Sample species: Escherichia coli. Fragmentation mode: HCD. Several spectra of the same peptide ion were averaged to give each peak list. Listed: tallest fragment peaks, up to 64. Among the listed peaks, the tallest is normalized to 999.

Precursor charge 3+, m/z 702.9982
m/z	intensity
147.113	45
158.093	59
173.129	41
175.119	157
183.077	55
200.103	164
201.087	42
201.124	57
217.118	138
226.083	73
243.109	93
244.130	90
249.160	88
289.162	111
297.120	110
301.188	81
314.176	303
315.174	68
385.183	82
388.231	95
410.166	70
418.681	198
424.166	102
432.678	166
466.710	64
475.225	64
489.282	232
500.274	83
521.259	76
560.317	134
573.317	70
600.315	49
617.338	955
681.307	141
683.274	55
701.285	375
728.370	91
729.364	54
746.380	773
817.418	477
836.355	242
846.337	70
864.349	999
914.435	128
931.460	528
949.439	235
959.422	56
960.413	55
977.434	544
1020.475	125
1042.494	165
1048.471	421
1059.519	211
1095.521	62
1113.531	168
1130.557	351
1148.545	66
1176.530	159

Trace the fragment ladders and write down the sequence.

For the precursor at m/z 702.9982 in charge state 3+, the neutral mass is 2105.973 Da.

y series, read from the C-terminus, beginning at water plus a proton (19.018):
y1 175.119: +156.101 = R
y2 289.162: +114.043 = N
y3 388.231: +99.069 = V
y4 489.282: +101.051 = T
y5 560.317: +71.035 = A
y6 617.338: +57.021 = G
y7 746.380: +129.042 = E
y8 817.418: +71.038 = A
y9 931.460: +114.042 = N
y10 1059.519: +128.059 = Q
y11 1130.557: +71.038 = A
Remainder from the last y ion to MH+: 976.42 = a stretch that the mass alone does not identify

b ladder (N-terminus first), start = proton (1.007):
b ion 701.285: +700.278 = a stretch that the mass alone does not identify
b ion 864.349: +163.064 = Y
b ion 977.434: +113.085 = L/I
b ion 1048.471: +71.037 = A
b ion 1176.530: +128.059 = Q

These singly charged ions give only part of the sequence: [700.278 Da]YLAQNAEGATVNR. Mass does not tell L from I, so L stands for either.

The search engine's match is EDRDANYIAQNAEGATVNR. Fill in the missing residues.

Gap 700.278 -> EDRDAN (700.278)
Calculated mass 2105.973 Da; observed 2105.973 Da.

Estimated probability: 99%
Peak labels: 864.349 = b(7) | 617.338 = y(6) | 746.380 = y(7) | 977.434 = b(8) | 931.460 = y(9) | 817.418 = y(8) | 1048.471 = b(9) | 701.285 = b(6) | 1130.557 = y(11) | 836.355 = a(7) | 949.439 = a(8) | 489.282 = y(4) | 1059.519 = y(10) | 1113.531 = y(11)-NH3 | 432.678 = b(7)++ | 1042.494 = y(10)-NH3 | 200.103 = AQ internal | 1176.530 = b(10) | 175.119 = y(1) | 681.307 = b(12)++ | 560.317 = y(5) | 914.435 = y(9)-NH3 | 1020.475 = a(9) | 289.162 = y(2) | 424.166 = b(7)-NH3++ | 388.231 = y(3) | 243.109 = QN internal | 728.370 = y(7)-H2O | 385.183 = AQNA internal | 521.259 = y(10)-H2O++ | 846.337 = b(7)-H2O | 1148.545 = a(10) | 158.093 = y(1)-NH3 | 201.124 = TV internal | 959.422 = b(8)-H2O | 183.077 = AE-H2O internal | 683.274 = b(6)-H2O | 960.413 = b(8)-NH3 | 729.364 = y(7)-H2O iso1 | 600.315 = y(6)-NH3 | 201.087 = AE internal | 173.129 = TV-CO internal